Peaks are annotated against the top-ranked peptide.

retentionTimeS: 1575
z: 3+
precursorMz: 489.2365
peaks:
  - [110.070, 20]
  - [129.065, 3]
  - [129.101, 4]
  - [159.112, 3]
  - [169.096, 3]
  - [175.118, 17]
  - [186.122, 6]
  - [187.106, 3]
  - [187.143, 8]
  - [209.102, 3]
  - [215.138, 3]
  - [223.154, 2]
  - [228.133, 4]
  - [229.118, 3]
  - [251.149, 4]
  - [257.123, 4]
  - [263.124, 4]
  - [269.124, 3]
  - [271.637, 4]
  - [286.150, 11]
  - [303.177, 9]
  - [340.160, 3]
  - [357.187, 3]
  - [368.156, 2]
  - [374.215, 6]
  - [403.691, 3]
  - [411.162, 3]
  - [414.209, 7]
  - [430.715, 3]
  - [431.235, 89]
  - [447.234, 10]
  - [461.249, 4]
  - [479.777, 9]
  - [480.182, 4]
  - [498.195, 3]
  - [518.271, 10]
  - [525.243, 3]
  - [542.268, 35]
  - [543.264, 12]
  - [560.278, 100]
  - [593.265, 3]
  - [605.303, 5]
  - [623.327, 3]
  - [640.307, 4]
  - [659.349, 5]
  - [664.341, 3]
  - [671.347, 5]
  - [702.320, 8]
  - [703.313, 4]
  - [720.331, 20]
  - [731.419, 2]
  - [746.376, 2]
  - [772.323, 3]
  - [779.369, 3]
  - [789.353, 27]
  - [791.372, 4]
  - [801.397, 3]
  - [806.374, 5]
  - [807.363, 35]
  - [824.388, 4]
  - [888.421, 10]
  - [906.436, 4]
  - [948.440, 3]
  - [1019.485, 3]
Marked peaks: y1 (175.118); y2 (303.177); y3 (374.215); y4 (431.235); y5 (560.278); y6 (659.349); y7 (746.376); y9 (948.440); b4 (447.234); b5 (518.271); b6 (605.303); b7 (720.331); b8 (807.363); b9 (906.436); y2-NH3 (286.150); y3-NH3 (357.187); y4-NH3 (414.209); y5-H2O (542.268); y5-H2O(2+) (271.637); b7-H2O (702.320); b8-H2O (789.353); b9-H2O (888.421); a2 (169.096); a8 (779.369); int. GA (129.065); int. SV-CO (159.112); int. SV (187.106); int. HA (209.102); int. IH-CO (223.154); int. VE (229.118); int. IH (251.149); int. GAQ (257.123); int. HASD (411.162); immonium H (110.070)
Best hit: N[Ammonia-loss]VIHASDSVEGAQR
Probability: 70%
Precursor neutral mass: 1464.688 Da

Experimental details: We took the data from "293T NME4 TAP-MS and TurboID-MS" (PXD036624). The analysed material came from Homo sapiens. The sample: strain: HEK293T; material: cells; treatment: bait: NME4. Proteins were cut into peptides with trypsin. Acquisition details: instrument Q Exactive HF, fragmentation HCD.